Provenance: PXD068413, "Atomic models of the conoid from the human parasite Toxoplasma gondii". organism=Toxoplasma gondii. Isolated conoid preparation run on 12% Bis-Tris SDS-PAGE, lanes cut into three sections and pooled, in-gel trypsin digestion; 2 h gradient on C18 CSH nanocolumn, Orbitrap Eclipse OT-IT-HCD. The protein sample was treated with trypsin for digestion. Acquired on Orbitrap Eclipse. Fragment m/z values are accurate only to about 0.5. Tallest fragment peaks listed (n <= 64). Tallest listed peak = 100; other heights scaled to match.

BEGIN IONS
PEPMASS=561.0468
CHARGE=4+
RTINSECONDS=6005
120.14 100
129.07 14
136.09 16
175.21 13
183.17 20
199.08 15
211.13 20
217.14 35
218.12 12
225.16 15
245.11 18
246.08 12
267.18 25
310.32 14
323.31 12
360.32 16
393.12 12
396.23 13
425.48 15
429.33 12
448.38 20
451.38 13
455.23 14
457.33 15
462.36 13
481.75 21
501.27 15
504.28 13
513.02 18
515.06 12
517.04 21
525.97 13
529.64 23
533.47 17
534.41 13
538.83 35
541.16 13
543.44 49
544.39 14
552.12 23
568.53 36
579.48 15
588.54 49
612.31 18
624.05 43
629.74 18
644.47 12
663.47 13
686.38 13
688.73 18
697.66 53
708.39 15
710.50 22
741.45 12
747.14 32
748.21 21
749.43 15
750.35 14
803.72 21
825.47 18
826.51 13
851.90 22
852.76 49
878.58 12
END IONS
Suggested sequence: FFPFPLVFAVGGHN(+0.98)GVEHLR - very high
Calculated mass: 2240.1531 Da
Backbone bonds with an ion: 11 of 19
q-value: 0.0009
Organism: Toxoplasma gondii
Observed mass: 2240.158 Da
Peak assignments: 120.14: immonium F, 697.66: y13(2+), 588.54: y11(2+), 624.05: y12(2+), 568.53: y16(3+), 538.83: y10(2+), 747.14: y14(2+), 267.18: a2, 851.90: y16(2+), 710.50: y6, 803.72: y15(2+), 825.47: y7, 425.48: y3, 175.21: y1